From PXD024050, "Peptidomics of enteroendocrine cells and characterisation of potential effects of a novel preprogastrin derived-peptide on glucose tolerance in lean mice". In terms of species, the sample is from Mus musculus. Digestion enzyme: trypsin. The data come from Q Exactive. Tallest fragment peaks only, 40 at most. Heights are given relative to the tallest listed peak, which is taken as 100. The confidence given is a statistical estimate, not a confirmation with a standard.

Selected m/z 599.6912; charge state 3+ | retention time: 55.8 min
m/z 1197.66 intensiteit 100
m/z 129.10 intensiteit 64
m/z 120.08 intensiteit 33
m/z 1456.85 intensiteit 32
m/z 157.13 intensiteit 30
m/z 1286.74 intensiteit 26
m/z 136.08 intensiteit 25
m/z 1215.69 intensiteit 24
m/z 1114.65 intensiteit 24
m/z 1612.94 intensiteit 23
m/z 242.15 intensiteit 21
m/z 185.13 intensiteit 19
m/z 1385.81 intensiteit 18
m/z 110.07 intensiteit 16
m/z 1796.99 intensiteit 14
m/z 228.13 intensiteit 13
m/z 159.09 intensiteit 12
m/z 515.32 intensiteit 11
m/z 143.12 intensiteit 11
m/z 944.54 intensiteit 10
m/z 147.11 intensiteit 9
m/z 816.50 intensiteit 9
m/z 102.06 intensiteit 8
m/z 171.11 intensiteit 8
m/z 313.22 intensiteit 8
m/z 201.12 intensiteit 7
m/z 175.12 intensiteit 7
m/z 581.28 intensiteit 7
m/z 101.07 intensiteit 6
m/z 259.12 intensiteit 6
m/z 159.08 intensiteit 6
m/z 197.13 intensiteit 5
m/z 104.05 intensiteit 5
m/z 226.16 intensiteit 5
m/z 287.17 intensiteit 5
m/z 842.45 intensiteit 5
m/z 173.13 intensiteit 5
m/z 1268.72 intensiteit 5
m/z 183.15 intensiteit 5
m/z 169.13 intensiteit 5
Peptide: ALGVAVATGLQTELGKIR
How sure: 0.99
Other possibilities: none close
Elemental formula: C79H141N23O24; Calculated monoisotopic mass: 1796.0520 Da; Precursor mass error: -0.1 ppm; Explained intensity: 42%; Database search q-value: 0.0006; Protein match: Sarcoplasmic/endoplasmic reticulum calcium ATPase 3 (Atp2a3, Q64518); Location: 219-236; Organism: Mus musculus; Measured neutral mass: 1796.052 Da; Residues whose order the peaks leave open: A1-L2, G9-L10, T12-I17
Peak annotations:
m/z 175.12: y1
m/z 816.50: y7
m/z 944.54: y8
m/z 1114.65: y10
m/z 1215.69: y11
m/z 1286.74: y12
m/z 1385.81: y13
m/z 1456.85: y14
m/z 1612.94: y16
m/z 185.13: b2
m/z 242.15: b3
m/z 1268.72: y12-H2O
m/z 157.13: a2
m/z 228.13: int(GVA)
m/z 101.07: imm(Q)
m/z 102.06: imm(E)